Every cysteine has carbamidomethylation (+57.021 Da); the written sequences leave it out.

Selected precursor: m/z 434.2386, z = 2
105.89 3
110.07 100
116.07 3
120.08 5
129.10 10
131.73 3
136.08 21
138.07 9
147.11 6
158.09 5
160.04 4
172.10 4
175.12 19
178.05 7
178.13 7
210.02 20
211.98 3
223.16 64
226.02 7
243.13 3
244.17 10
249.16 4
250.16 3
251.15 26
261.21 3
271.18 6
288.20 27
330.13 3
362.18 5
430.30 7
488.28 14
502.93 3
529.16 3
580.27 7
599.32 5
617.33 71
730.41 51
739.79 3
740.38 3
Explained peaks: Imm-H 110.07, y1-17 158.09, y1 175.12, a2 223.16, internal IE 243.13, b2 251.15, y2-17 271.18, y2 288.20, internal EAE 330.13, b3-18 362.18, y4 488.28, b5 580.27, y5-18 599.32, y5 617.33, y6 730.41
Best match: HIEAELR [confident]
Mods: none
Molecular formula: C37H62N12O12
Monoisotopic mass: 866.4610 Da
Share of listed intensity explained: 73%
Precursor neutral mass: 866.463 Da

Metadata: Protein cleavage by trypsin. The mass spectrometer used was Q Exactive, with HCD as the fragmentation method.